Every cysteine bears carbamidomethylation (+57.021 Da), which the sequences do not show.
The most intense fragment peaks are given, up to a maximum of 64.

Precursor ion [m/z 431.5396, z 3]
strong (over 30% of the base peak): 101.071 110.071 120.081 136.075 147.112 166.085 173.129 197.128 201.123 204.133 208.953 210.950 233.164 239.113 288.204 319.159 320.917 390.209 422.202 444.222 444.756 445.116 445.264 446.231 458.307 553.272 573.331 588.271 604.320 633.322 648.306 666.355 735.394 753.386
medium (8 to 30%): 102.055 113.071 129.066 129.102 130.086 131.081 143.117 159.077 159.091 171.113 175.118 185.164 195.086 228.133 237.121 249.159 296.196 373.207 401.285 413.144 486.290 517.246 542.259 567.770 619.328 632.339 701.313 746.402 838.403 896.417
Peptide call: GTTHCYDGLLR
Est. probability: 99%
Share of listed intensity explained: 16%; Bond coverage: 7 of 10; Protein: CD177 antigen (CD177, Q8N6Q3); Location: 154-164; Measured neutral mass: 1291.597 Da
Fragment ions: y1 at 175.12; y2 at 288.20; y3 at 401.29; y4 at 458.31; y5 at 573.33; y8++ at 517.25; y9++ at 567.77; b2 at 159.08; a2 at 131.08; H immonium at 110.07; Y immonium at 136.08

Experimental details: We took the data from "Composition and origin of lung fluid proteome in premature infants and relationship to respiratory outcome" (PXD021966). The sample was taken from Homo sapiens. Sample conditions: material: tracheal aspirate; clinical group: intubated premature infant with lung injury. Proteolysis was carried out with trypsin. Instrument: Q Exactive, HCD.